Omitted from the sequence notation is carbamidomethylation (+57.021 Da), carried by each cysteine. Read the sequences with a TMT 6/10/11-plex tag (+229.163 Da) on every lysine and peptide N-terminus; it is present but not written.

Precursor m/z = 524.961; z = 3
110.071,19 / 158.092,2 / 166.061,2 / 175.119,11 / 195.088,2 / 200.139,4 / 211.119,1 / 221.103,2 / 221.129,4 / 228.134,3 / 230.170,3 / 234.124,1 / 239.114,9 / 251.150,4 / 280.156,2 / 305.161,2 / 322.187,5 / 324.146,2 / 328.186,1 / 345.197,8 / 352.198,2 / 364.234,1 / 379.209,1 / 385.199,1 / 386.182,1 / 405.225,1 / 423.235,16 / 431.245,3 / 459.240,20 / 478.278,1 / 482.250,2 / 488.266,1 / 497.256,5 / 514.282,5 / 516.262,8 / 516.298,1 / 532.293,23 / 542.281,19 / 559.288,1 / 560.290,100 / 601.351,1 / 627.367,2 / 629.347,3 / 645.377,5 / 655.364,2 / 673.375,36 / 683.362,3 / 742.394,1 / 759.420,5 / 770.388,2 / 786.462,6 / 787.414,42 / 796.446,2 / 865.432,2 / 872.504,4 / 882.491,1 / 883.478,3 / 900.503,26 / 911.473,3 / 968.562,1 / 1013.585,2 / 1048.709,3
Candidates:
- DNTINLIHTFR (high, 99%)
Calculated mass: 1571.8623 Da; Bond coverage: 10 of 10; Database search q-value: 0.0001; From protein: Actin-related protein 2/3 complex subunit 2 (ARPC2, O15144); Location: 238-248; Taxon: Homo sapiens
Annotated peaks: b3 = 560.290 | b5 = 787.414 | b4 = 673.375 | b6 = 900.503 | a3 = 532.293 | b2 = 459.240 | b3-H2O = 542.281 | immonium H = 110.071 | y3 = 423.235 | y1 = 175.119 | internal HT = 239.114 | b1 = 345.197 | y6 = 786.462 | a5 = 759.420 | a4 = 645.377 | y2 = 322.187 | internal IH = 251.150 | internal IN-CO = 200.139 | a6 = 872.504 | cleaved tag = 230.170 | internal IN = 228.134 | b6-NH3 = 883.478 | a2 = 431.245 | b4-H2O = 655.364 | y1-NH3 = 158.092 | y2-NH3 = 305.161 | b5-NH3 = 770.388 | internal IHT = 352.198 | internal HT-H2O = 221.103 | b7 = 1013.585 | y5-H2O(2+) = 328.186 | internal HTF = 386.182 | internal HT-CO = 211.119 | b6-H2O = 882.491 | y3-H2O = 405.225 | internal NLIH = 478.278 | internal LIH = 364.234

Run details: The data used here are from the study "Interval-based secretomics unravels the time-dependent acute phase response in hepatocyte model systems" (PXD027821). Species sampled: Homo sapiens. Recorded for this sample: material: secretome (cell culture supernatant). Proteins were digested with trypsin. Data acquired on Q Exactive.